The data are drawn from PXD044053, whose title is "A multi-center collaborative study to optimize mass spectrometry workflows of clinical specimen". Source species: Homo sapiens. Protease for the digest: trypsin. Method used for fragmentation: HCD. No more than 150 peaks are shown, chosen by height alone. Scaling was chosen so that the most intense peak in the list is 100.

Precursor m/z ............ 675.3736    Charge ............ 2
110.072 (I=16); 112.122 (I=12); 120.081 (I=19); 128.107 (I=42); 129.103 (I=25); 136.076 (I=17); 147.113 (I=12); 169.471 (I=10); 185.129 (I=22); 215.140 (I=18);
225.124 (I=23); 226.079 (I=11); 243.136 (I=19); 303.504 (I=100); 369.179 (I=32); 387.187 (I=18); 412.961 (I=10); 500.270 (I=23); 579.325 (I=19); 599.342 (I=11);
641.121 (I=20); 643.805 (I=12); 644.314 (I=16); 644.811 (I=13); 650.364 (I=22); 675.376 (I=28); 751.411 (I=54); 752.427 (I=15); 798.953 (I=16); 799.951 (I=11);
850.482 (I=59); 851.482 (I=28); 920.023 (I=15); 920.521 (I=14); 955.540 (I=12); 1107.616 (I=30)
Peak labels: 579.325 (y5) | 650.364 (y6 +A) | 751.411 (y7 +T) | 850.482 (y8 +V) | 1107.616 (y11 +SGL) | 243.136 (b2 +(+42.01)-LS) | 387.187 (b4 +SG) | 500.270 (b5 +L) | 599.342 (b6 +V) | 955.540 (b10) | 225.124 (b2-H2O) | 369.179 (b4-H2O) | 128.107 (a1) | 215.140 (a2) | 675.376 (precursor++) | 185.129 (int(AL)) | 136.076 (imm(Y)) | 851.482 (y8 iso1)
Peptide: (+42.01)-LSSGLVTAALYGR (85%)
Theoretical neutral mass: 1348.7351 Da
Precursor mass error: -1.8 ppm
Taxon: Homo sapiens
Observed mass: 1348.733 Da
Stretches of unproven order: L1-S2, S3-G4, A9-L10, Y11-R13